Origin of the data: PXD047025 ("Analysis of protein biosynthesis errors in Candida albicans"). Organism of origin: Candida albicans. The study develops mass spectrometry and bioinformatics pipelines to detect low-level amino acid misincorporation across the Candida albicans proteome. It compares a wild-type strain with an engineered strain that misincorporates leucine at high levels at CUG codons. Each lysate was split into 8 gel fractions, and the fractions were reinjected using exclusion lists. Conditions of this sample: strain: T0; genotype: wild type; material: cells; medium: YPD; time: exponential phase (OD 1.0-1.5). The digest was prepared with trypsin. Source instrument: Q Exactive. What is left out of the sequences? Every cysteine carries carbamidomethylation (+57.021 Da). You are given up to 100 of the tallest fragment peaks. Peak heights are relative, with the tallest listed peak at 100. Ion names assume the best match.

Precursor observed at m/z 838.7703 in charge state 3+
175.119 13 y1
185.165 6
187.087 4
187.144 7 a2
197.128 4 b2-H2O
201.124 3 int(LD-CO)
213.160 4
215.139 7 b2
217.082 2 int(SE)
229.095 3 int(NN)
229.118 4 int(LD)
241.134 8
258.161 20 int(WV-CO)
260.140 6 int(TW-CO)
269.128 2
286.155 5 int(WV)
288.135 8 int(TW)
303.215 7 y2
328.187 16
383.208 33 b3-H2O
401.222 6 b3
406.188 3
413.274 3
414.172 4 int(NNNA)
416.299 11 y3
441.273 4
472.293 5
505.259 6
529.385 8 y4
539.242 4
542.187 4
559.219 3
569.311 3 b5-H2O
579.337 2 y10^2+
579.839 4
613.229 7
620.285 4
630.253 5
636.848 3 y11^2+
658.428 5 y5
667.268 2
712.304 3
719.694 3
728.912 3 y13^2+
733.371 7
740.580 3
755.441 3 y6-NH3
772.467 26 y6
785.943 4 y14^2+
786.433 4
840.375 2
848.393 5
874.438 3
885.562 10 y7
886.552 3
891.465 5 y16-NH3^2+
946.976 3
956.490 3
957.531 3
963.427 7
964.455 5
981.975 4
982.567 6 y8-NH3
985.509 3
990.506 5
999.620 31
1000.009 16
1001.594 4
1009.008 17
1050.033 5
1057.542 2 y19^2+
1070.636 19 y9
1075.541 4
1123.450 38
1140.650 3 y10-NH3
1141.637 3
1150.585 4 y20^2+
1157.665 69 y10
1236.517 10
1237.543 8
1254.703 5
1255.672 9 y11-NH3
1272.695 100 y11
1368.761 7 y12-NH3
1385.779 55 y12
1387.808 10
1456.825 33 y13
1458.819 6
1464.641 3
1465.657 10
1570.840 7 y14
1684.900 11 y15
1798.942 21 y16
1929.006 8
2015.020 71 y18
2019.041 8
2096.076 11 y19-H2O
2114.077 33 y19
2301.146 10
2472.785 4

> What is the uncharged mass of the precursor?
2513.289 Da; that is (m/z − 1.00728) times 3.

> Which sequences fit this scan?
  LTWVSENNNALDSANLNEIIKR (prob. 99%)
Apparently also in the isolation window: LVDLLCDDIDVCAR (2+), giving 213.160 b2 | 328.187 b3 | 406.188 y3 | 441.273 b4 | 505.259 y4 | 620.285 y5 | 733.371 y6 | 848.393 y7 | 963.427 y8 | 1123.450 y9 | 1464.641 y12